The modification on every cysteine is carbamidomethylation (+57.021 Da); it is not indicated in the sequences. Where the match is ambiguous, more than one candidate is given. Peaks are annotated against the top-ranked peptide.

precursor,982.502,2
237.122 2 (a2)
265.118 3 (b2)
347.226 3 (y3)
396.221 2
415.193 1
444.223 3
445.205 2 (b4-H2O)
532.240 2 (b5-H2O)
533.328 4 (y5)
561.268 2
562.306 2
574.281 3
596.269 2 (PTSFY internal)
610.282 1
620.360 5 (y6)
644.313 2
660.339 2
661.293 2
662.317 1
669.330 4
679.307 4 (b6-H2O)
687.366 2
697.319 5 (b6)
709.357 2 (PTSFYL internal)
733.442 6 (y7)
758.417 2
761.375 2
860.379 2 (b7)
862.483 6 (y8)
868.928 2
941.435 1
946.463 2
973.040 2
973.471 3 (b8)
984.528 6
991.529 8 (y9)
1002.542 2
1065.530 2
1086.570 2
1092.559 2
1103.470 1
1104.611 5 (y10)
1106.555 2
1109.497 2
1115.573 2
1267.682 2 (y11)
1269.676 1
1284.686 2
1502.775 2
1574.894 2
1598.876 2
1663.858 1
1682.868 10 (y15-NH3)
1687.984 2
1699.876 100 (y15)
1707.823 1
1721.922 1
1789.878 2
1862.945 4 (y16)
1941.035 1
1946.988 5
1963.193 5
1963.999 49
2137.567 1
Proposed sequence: TYPTSFYLEEISSVISK (near certain)
Monoisotopic mass: 1962.9826 Da | Cleavages seen: 10 of 16 | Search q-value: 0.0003 | From protein: Transcription elongation factor, mitochondrial (Tefm, Q5SSK3) | Protein positions: 208-224 | Species: Mus musculus

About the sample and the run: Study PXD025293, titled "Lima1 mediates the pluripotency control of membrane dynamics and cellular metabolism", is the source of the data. The sample was taken from Mus musculus. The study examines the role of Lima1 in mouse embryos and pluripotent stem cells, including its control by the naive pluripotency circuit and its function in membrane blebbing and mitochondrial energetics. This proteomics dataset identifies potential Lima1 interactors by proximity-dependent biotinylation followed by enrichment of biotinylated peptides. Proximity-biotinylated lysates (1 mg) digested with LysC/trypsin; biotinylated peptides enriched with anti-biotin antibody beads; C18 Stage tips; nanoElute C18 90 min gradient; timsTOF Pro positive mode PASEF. Digestion: trypsin. Acquired on timsTOF Pro. These are deconvoluted peaks, so an ion of higher charge, the precursor included, can appear at its 1+ m/z.